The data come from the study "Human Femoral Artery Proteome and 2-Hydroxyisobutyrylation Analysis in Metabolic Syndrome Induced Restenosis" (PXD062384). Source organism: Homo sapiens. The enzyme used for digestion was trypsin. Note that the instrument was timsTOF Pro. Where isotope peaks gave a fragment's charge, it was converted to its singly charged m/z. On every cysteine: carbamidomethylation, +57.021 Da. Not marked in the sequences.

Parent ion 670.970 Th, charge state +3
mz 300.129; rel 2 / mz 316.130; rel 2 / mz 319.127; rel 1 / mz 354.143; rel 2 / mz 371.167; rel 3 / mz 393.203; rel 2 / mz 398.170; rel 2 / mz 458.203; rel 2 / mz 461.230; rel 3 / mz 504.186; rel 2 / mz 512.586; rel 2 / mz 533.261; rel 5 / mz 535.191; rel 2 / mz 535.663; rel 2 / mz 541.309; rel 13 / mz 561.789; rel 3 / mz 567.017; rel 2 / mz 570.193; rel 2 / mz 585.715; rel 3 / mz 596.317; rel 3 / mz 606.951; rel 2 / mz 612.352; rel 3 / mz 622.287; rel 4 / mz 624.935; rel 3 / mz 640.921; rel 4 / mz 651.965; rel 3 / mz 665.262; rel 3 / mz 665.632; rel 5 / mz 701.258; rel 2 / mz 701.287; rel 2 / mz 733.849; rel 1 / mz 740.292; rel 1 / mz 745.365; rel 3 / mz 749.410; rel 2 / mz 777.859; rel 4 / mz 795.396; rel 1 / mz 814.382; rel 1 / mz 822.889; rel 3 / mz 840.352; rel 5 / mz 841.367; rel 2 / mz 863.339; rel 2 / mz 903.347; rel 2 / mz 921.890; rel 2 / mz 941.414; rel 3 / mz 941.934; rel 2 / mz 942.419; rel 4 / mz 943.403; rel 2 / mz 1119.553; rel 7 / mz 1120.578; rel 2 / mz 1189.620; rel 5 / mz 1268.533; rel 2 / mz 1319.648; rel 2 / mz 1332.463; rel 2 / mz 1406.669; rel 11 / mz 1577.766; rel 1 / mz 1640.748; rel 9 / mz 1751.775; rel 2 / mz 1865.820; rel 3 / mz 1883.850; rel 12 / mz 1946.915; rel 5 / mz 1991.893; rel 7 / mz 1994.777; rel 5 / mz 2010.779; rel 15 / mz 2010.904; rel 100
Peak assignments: {"b5-17": 354.14, "b5": 371.17, "b6": 458.20, "y9^2": 461.23, "y5": 541.31, "y6": 612.35, "y20^3": 651.97, "y7": 749.41, "y19^2": 941.93, "y11": 1119.55, "y13": 1319.65, "y14": 1406.67, "y16": 1640.75, "y17-17": 1751.78, "y19-17": 1865.82, "precursor": 2010.90}
Putative peptide: GAGGQSM[+15.9949]SEAPTGDHAPAPTR
Assignment confidence: 99%
Mods: oxidation on M7
Chemical formula: C80H127N27O32S
Theoretical neutral mass: 2009.8861 Da
Matched intensity: 53%
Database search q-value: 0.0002
Protein's organism: Homo sapiens